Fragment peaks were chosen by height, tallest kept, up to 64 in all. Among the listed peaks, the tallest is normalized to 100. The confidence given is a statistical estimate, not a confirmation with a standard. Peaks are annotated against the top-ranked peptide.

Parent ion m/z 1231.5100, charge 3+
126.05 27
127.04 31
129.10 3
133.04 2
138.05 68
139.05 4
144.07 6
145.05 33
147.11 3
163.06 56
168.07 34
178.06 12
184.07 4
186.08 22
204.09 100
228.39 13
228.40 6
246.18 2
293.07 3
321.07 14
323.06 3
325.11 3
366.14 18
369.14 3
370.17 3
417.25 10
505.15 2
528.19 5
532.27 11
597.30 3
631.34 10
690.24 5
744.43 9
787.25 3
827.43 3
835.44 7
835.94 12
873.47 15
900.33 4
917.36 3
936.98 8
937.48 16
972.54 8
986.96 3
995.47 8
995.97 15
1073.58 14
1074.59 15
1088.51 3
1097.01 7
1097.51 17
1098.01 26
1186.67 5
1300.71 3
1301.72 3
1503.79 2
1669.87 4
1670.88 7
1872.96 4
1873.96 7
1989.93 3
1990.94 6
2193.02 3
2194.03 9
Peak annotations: {"129.10": "y1-H2O", "133.04": "a1", "138.05": "HexNAc fragment oxonium", "144.07": "HexNAc fragment oxonium", "147.11": "y1", "168.07": "HexNAc-2H2O oxonium", "186.08": "HexNAc-H2O oxonium", "204.09": "HexNAc oxonium", "246.18": "y2", "293.07": "a2", "321.07": "b2", "366.14": "HexHexNAc oxonium", "370.17": "int. PSGQ", "417.25": "y4", "505.15": "b4", "528.19": "Hex2HexNAc oxonium", "532.27": "y5", "597.30": "int. PSGQNL", "631.34": "y6", "690.24": "b6", "744.43": "y7", "787.25": "b7-NH3", "835.44": "y16^2", "835.94": "y16^2 iso1", "873.47": "y8", "900.33": "b8-NH3", "917.36": "b8", "972.54": "y9", "995.47": "Y0^2", "995.97": "Y0^2 iso1", "1073.58": "y10", "1074.59": "y10 iso1", "1097.01": "Y1^2", "1097.51": "Y1^2 iso1", "1098.01": "Y1^2 iso2", "1186.67": "y11", "1300.71": "y12", "1301.72": "y12 iso1", "1669.87": "y16", "1670.88": "y16 iso1", "1989.93": "Y0", "1990.94": "Y0 iso1", "2193.02": "Y1"}
First choice: C[+57.0215]C[+57.0215]PSGQN[+1702.5813]LTVEIVDGNVK, probable
Formula: C145H242N26O80S2; Calculated monoisotopic mass: 3691.5109 Da; Error: -0.7 ppm; Intensity explained: 67%; Neutral mass: 3691.508 Da

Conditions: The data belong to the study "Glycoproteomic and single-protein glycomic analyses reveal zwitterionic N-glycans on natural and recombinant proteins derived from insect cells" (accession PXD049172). Species in the dataset: Spodoptera frugiperda and Trichoplusia ni. Sample conditions: strain: Sf9; material: whole cell lysate; medium: IPL-41 medium without additives; time: 4 days; extract: tryptic glycopeptides, IP-HILIC enriched; fraction: IP-HILIC fraction 37. The sample was digested using trypsin. Acquisition was done on Orbitrap Exploris 480.